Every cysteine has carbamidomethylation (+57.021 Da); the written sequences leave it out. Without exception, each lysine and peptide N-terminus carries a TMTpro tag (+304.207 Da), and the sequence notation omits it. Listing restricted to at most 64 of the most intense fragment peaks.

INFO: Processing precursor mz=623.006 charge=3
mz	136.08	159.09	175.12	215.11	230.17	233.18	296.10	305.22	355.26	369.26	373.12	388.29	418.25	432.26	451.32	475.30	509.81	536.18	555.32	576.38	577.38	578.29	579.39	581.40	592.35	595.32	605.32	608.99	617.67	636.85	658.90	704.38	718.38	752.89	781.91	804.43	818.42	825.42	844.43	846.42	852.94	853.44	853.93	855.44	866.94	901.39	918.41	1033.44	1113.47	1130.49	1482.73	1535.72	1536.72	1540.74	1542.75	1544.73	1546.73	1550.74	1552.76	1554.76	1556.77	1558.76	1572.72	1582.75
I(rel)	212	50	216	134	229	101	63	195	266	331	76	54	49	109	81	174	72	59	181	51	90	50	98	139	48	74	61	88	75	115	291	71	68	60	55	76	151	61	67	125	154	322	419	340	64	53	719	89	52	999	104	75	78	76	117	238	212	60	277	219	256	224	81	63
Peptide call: KPDCYYSIGR
Posterior probability: 0.99
Lower-ranked matches: none in contention
Modifications: only the fixed ones
Calculated mass: 1865.9955 Da
Bonds covered: 7 of 9
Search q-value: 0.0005
Protein's organism: Homo sapiens
Measured neutral mass: 1865.996 Da
Explained peaks: 136.08 [immonium Y]; 175.12 [y1]; 215.11 [y2-NH3]; 305.22 [tag ion]; 369.26 [b1(2+)]; 373.12 [int(PDC)]; 432.26 [y4]; 475.30 [b3(2+)]; 536.18 [int(PDCY)]; 555.32 [b4(2+)]; 578.29 [y5-NH3]; 595.32 [y5]; 636.85 [b5(2+)]; 718.38 [b6(2+)]; 752.89 [b7-H2O(2+)]; 901.39 [y7-NH3]; 918.41 [y7]; 1033.44 [y8]; 1113.47 [y9-NH3]; 1130.49 [y9]

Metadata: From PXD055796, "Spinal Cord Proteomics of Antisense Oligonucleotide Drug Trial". Sample origin: Homo sapiens. Experimental condition: run type: fraction series; material: spinal cord tissue; extract: high-pH reversed-phase peptide fraction; fraction: 06. Proteolysis: trypsin. Instrument = Orbitrap Astral; fragmentation = HCD.